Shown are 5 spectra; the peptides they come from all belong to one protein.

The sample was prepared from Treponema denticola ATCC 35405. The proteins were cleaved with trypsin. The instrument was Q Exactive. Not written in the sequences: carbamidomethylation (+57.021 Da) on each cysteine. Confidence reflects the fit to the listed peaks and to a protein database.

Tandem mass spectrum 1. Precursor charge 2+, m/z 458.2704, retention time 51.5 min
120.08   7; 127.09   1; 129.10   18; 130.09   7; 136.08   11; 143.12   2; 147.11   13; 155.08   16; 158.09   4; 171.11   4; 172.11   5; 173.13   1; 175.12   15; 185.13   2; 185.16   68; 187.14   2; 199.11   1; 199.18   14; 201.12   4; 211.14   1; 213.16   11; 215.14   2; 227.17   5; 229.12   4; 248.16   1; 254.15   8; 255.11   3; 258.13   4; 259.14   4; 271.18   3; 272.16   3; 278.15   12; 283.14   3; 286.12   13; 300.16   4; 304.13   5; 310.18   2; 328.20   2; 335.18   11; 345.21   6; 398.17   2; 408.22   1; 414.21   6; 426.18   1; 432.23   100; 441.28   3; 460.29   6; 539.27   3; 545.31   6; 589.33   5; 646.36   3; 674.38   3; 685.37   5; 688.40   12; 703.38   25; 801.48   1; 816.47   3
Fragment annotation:
127.09 internal PG-CO
129.10 y1-H2O
130.09 y1-NH3
143.12 internal IG-CO
147.11 y1
155.08 internal PG
171.11 internal IG
185.16 a2
187.14 internal TL-CO
211.14 internal LP
213.16 b2
215.14 internal TL
254.15 internal IGT-H2O
272.16 internal IGT
278.15 y2
286.12 internal PGM
335.18 y3
414.21 y4-H2O
432.23 y4
545.31 y5
646.36 y6
685.37 y7-H2O
703.38 y7
816.47 y8
Peptide call: VIGTLPGMK - near certain, 99%

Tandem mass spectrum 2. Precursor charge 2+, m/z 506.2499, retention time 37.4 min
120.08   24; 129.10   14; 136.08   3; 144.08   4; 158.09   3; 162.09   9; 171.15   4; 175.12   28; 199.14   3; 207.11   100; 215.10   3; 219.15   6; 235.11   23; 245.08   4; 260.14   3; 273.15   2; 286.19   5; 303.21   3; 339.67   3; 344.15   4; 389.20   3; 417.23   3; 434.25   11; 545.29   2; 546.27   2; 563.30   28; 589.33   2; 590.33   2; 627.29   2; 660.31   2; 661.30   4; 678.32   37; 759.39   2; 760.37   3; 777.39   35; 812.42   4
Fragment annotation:
120.08 immonium F
158.09 y1-NH3
175.12 y1
207.11 a2
215.10 internal VD
235.11 b2
245.08 internal DE
260.14 internal MK
273.15 y4-H2O(2+)
286.19 y2-NH3
303.21 y2
339.67 y5(2+)
344.15 internal VDE
389.20 y6(2+)
417.23 y3-NH3
434.25 y3
545.29 y4-H2O
546.27 y4-NH3
563.30 y4
660.31 y5-H2O
661.30 y5-NH3
678.32 y5
759.39 y6-H2O
760.37 y6-NH3
777.39 y6
Peptide call: SFVDEMKR - near certain, 99%

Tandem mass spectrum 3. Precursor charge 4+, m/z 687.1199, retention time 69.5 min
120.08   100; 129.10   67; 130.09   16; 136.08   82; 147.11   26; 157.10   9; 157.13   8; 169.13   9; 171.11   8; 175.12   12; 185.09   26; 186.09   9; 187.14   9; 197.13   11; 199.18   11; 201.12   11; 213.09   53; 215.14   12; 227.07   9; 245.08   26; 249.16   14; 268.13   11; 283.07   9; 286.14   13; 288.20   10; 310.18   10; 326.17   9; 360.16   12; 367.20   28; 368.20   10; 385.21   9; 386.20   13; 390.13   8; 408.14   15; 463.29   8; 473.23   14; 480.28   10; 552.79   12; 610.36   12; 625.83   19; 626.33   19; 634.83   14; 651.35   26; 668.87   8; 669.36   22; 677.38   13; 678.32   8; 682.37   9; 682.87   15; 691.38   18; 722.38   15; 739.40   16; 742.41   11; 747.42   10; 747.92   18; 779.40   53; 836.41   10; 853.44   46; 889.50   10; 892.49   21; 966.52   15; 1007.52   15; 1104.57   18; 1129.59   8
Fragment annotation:
120.08 immonium F
129.10 y1-H2O
130.09 y1-NH3
136.08 immonium Y
147.11 y1
169.13 internal PV-CO
171.11 internal LG
185.09 b4-NH3(2+)
186.09 internal GQ
187.14 internal TL-CO
197.13 internal PV
213.09 internal PD
215.14 internal TL
286.14 internal DLG
310.18 y2
326.17 internal PDL
360.16 internal FPD
367.20 y3
368.20 b4-H2O
386.20 b4
473.23 b5
480.28 y4
552.79 y11(2+)
625.83 b13-H2O(2+)
626.33 y12(2+)
634.83 b13(2+)
651.35 y6
669.36 b7
682.37 b14-H2O(2+)
682.87 y13(2+)
691.38 b14(2+)
722.38 y7
739.40 y14(2+)
747.92 b15(2+)
779.40 y8
892.49 y9
1007.52 y10
1104.57 y11
Peptide call: KAADSPVKGQANTLIFPDLGAGNIGYK - near certain, 99%

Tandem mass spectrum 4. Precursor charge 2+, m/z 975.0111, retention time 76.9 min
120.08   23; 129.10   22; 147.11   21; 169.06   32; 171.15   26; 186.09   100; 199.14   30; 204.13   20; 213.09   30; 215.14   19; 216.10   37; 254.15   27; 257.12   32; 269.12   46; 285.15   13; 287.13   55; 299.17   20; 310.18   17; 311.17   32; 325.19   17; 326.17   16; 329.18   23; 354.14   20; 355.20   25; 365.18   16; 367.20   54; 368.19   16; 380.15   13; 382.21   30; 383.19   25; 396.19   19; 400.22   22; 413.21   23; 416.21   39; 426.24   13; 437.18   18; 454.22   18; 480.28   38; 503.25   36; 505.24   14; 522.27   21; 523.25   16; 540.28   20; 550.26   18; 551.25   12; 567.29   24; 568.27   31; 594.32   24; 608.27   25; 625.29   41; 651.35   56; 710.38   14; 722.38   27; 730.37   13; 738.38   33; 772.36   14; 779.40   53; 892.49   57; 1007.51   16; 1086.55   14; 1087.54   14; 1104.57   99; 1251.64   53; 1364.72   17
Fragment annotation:
120.08 immonium F
129.10 y1-H2O
147.11 y1
169.06 b2-NH3
186.09 b2
213.09 internal PD
215.14 internal TL
216.10 internal NT
257.12 b3
269.12 internal ANT-H2O
285.15 internal GNI
287.13 internal ANT
299.17 internal LGAG
310.18 y2
311.17 internal NTL-H2O
329.18 internal NTL
354.14 b4-NH3
367.20 y3
383.19 internal PDLG
400.22 internal ANTL
480.28 y4
567.29 b6-H2O
568.27 b6-NH3
594.32 y5
651.35 y6
722.38 y7
779.40 y8
892.49 y9
1007.51 y10
1086.55 y11-H2O
1087.54 y11-NH3
1104.57 y11
1251.64 y12
1364.72 y13
Peptide call: GQANTLIFPDLGAGNIGYK - near certain, 99%

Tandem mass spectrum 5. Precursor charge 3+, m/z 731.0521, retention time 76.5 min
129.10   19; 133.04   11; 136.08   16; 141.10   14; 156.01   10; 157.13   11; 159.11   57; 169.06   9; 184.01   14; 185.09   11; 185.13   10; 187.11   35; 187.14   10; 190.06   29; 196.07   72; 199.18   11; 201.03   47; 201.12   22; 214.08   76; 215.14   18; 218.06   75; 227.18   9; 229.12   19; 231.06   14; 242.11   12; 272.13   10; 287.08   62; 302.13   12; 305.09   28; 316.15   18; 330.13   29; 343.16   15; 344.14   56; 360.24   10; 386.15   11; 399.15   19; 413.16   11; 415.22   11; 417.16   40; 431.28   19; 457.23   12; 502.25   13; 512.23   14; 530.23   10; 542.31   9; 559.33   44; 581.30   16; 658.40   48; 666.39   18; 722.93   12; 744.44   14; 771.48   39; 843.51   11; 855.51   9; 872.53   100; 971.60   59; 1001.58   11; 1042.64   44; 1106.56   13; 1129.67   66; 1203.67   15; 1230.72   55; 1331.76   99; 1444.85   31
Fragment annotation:
129.10 y1-H2O
133.04 immonium C(cam)
159.11 internal SV-CO
187.11 internal SV
187.14 internal IT-CO
190.06 a2
199.18 internal II-CO
201.12 internal VT
215.14 internal IT
218.06 b2
227.18 internal II
229.12 internal DI
231.06 internal DD
287.08 b3-H2O
302.13 internal SVD
305.09 b3
330.13 internal VDD
344.14 internal DDI
360.24 y3
386.15 b4-H2O
417.16 internal SVDD
457.23 internal DDII
542.31 y5-NH3
559.33 y5
658.40 y6
666.39 y13(2+)
722.93 y14(2+)
771.48 y7
855.51 y8-NH3
872.53 y8
971.60 y9
1042.64 y10
1129.67 y11
1230.72 y12
1331.76 y13
1444.85 y14
Peptide call: GCSVDDIITTSAVTLVQAGRK - near certain, 99%

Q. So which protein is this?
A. Phosphate acetyltransferase (pta, Q73RP3).

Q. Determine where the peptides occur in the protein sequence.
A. SFVDEMKR (2-9), VIGTLPGMK (140-148), KAADSPVKGQANTLIFPDLGAGNIGYK (261-287), GQANTLIFPDLGAGNIGYK (269-287), GCSVDDIITTSAVTLVQAGRK (315-335).

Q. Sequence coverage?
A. Coverage: 65 of 335 residues, 19%.